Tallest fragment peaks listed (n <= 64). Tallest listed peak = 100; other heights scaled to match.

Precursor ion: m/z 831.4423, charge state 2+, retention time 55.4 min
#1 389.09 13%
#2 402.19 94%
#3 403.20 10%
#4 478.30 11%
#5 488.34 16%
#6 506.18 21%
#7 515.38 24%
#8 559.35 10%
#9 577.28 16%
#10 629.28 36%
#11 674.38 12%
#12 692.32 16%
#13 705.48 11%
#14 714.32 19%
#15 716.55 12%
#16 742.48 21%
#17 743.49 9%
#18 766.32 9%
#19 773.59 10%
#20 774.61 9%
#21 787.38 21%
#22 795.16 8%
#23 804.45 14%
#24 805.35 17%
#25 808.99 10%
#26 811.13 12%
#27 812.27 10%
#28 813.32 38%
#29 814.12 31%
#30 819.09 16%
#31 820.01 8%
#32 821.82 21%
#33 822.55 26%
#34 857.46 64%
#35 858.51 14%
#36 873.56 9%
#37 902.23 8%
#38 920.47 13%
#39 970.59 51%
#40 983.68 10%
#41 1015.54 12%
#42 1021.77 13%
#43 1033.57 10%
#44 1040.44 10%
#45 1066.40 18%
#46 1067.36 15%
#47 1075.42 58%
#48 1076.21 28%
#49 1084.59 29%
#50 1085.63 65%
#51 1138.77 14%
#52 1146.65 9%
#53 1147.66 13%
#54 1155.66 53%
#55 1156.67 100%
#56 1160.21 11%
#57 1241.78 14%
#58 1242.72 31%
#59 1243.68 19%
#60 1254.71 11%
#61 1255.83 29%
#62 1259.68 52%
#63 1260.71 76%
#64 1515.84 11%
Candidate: YATAVAN[Deamidated]LDLNLPSAK (almost certain, 99%)
Mods: deamidation on N7
Elemental formula: C74H120N18O25
Calculated mass: 1660.8672 Da
Precursor mass error: +1.7 ppm
Cleavages seen: 10 of 15
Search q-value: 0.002
Peak labels: 402.19: y4+; 403.20: y4+ iso1; 478.30: a5+; 488.34: b5-H2O+; 506.18: b5+; 515.38: y5+; 559.35: b6-H2O+; 577.28: b6+; 629.28: y6+; 674.38: b7-H2O+; 692.32: b7+; 742.48: y7+; 743.49: y7+ iso1; 787.38: b8-H2O+; 805.35: b8+; 822.55: prec-H2O++; 857.46: y8+; 858.51: y8+ iso1; 920.47: b9+; 970.59: y9+; 1015.54: b10-H2O+; 1033.57: b10+; 1085.63: y10+; 1147.66: b11+; 1156.67: y11+; 1242.72: b12-H2O+; 1255.83: y12+; 1260.71: b12+; 1515.84: b15+

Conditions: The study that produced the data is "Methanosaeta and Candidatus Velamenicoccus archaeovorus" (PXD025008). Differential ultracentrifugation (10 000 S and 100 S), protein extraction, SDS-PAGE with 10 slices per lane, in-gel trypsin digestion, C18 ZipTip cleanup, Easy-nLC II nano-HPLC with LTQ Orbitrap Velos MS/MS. Sample conditions: run type: fraction series; organism: Methanosaeta and Candidatus Velamenicoccus archaeovorus (enrichment culture); material: cells; medium: methanogenic medium with limonene as carbon source; fraction: gel slice 10. Proteolytic enzyme: trypsin. The peptide ions were fragmented by CID; the mass spectrometer was LTQ Orbitrap Velos. MS2 resolution: low (0.5 m/z tolerance).